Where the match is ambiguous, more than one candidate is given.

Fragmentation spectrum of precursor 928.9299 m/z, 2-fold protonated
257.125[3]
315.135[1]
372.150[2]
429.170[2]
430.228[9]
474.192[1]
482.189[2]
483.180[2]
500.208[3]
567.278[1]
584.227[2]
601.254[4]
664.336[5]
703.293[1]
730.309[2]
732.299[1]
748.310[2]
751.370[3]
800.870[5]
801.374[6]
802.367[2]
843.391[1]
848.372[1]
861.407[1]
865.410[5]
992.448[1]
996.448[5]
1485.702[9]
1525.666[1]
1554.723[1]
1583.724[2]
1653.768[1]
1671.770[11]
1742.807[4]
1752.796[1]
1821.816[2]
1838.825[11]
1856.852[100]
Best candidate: NAAN(+0.98)GATFLMNSPHPADK
How sure: 99%
Mods: deamidation on N4; Elemental formula: C79H121N23O27S; Monoisotopic mass: 1855.8523 Da; Mass error: -3.8 ppm; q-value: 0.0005; Observed mass: 1855.845 Da; Residues whose order the peaks leave open: F8-L9, P13-H14, P15-K18
Fragment assignments:
b3+: 257.125
b4+: 372.150
b5+: 429.170
y4+: 430.228
b6-NH3+: 483.180
b6+: 500.208
b7-NH3+: 584.227
b7+: 601.254
y6+: 664.336
b8-H2O+: 730.309
y7+: 751.370
y15++: 800.870
y15++ 13C: 801.374
b9-H2O+: 843.391
b9+: 861.407
y8+: 865.410
b10+: 992.448
y9+: 996.448
y14+: 1485.702
y16-H2O+: 1653.768
y16+: 1671.770
y17+: 1742.807
prec+: 1856.852

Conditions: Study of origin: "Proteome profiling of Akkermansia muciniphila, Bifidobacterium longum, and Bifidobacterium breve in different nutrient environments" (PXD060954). Species: Akkermansia muciniphila ATCC BAA-835. The sample: strain: ATCC BAA-835; treatment: monoculture; medium: BHI base medium; material: cell pellet; time: 24 h. The protein sample was treated with trypsin for digestion. Instrument for these spectra: timsTOF Pro.